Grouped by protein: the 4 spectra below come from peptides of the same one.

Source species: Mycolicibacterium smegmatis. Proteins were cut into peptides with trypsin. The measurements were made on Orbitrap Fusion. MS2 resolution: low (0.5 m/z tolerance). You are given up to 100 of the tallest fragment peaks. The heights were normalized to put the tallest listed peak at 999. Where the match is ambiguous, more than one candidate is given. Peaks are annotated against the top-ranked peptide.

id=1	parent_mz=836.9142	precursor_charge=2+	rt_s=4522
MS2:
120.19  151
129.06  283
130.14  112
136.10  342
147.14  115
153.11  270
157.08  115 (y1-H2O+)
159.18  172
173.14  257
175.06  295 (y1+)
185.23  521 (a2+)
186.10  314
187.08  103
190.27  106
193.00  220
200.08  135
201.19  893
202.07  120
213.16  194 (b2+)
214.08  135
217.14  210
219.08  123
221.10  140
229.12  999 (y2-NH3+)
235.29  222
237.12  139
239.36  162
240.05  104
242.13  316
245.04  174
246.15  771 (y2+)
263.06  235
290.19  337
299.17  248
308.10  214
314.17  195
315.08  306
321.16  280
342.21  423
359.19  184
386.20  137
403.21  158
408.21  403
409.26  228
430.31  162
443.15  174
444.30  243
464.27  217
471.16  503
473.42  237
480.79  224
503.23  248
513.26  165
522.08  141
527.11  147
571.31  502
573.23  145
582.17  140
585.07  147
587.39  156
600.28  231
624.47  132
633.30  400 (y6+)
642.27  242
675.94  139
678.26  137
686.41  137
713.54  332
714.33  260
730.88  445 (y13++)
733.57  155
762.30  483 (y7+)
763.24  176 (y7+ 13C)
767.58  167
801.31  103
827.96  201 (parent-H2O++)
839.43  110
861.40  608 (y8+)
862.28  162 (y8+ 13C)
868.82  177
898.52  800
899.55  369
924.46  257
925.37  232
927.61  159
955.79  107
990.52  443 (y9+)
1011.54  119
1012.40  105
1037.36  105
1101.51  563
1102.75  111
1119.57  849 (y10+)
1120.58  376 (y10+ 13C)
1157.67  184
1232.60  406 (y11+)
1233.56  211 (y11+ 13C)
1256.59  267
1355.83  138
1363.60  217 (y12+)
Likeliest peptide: VLPMIEEVENTGDAR (prob. 99%)

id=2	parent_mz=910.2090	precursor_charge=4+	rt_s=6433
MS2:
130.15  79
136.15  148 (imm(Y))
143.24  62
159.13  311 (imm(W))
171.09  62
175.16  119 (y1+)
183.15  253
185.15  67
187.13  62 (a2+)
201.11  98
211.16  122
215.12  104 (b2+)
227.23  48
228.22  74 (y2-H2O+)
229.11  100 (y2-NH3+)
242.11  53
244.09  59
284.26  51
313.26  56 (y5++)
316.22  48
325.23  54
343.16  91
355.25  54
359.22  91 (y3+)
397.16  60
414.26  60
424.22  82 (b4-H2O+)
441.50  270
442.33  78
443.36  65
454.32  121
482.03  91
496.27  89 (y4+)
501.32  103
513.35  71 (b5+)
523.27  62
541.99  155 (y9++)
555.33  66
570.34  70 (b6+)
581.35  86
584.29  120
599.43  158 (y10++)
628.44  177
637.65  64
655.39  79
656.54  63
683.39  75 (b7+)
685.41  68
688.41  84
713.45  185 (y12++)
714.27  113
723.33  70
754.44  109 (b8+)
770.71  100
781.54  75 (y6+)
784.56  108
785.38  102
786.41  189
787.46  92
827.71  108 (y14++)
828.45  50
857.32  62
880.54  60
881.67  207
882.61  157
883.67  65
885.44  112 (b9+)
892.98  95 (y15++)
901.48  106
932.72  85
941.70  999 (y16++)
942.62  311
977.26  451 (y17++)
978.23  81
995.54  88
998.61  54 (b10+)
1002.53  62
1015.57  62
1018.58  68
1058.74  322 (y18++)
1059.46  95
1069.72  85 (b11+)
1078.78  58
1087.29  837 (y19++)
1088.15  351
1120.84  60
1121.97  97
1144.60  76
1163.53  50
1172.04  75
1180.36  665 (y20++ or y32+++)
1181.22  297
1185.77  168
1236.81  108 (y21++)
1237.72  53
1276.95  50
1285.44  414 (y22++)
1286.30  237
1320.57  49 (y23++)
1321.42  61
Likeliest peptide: VDVQAGLAMLAPIWGYAPMLDIDDETAREHLAR (prob. 98%)

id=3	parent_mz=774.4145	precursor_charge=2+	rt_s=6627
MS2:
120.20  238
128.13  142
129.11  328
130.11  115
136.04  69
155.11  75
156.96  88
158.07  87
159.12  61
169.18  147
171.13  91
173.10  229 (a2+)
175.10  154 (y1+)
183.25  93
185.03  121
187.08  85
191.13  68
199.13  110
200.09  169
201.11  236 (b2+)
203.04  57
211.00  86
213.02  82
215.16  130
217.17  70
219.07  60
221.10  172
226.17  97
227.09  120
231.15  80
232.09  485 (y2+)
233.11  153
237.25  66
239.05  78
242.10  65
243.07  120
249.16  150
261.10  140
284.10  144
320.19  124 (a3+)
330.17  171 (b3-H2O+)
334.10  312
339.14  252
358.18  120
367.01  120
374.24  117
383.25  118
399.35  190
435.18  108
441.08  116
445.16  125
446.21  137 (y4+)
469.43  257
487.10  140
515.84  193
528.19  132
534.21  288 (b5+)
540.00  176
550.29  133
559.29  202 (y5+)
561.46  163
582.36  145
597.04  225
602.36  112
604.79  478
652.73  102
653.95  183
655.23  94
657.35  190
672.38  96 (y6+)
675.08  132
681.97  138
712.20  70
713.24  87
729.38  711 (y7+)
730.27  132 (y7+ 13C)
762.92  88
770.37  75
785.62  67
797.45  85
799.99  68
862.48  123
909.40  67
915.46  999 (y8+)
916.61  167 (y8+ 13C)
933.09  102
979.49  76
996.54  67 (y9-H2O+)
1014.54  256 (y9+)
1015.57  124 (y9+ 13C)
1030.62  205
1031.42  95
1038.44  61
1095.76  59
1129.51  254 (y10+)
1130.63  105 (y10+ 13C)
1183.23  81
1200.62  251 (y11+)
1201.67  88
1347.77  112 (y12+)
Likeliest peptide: VTFADVWGLLVDGR (prob. 99%)

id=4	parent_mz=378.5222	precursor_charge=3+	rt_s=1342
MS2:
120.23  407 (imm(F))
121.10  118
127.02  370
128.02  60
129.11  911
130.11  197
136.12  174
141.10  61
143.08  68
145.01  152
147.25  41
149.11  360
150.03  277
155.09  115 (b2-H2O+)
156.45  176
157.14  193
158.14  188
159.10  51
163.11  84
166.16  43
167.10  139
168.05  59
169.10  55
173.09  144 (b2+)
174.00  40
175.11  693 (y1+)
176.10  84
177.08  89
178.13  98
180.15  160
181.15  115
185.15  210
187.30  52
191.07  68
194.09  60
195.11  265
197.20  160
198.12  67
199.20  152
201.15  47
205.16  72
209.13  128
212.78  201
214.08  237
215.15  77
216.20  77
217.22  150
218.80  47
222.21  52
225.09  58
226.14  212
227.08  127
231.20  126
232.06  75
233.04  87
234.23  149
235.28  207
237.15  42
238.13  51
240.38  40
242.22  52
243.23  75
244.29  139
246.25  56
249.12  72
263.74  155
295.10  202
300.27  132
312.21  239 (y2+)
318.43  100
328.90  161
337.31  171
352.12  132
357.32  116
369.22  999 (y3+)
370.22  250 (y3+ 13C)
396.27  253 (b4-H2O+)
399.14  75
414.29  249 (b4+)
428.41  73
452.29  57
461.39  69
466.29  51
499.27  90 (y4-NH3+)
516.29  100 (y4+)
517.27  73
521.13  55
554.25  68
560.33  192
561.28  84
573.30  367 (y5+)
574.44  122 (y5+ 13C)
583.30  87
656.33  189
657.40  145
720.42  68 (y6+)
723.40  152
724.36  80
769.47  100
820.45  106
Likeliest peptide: GDKLM[Oxidation]GFGHR (prob. 99%)

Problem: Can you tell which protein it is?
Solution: citrate synthase (unknown stereospecificity) (MSMEG_5676, A0R421).

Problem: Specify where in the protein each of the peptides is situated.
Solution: VTFADVWGLLVDGR (47-60), VDVQAGLAMLAPIWGYAPMLDIDDETAREHLAR (82-114), VLPMIEEVENTGDAR (218-232), GDKLMGFGHR (242-251).

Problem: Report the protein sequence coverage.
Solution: Coverage = 72/377 residues = 19%.